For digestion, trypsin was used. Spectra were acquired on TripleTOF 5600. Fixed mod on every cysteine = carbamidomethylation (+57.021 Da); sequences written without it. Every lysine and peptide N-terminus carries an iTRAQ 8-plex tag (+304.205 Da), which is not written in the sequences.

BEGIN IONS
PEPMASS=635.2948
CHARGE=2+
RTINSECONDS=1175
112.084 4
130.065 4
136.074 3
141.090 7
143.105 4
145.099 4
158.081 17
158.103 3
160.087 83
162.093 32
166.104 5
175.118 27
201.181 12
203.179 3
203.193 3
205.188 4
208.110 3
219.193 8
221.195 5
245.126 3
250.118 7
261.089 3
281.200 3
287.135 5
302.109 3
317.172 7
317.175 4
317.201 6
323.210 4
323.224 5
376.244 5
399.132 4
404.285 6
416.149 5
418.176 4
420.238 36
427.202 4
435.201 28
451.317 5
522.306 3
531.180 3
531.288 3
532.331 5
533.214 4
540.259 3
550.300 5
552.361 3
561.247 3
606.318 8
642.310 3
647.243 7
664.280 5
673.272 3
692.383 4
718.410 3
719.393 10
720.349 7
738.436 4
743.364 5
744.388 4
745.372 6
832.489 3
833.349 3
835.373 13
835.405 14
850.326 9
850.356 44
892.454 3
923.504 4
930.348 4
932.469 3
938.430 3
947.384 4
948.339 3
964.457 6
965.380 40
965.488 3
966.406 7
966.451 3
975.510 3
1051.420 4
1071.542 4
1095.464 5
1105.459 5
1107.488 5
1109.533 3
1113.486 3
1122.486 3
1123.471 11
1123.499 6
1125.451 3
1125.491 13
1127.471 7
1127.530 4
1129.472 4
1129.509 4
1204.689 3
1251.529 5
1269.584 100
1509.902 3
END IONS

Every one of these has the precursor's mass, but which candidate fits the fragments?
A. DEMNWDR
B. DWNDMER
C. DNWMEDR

Choice B, DWNDMER.

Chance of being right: 98%
Peak labels: y1 175.118, y2-NH3 287.135, y3-NH3 418.176, b1 420.238, y3 435.201, b2 606.318, y5-NH3 647.243, y5 664.280, b3 720.349, b4 835.373, y6 850.356, b6 1095.464, parent 1269.584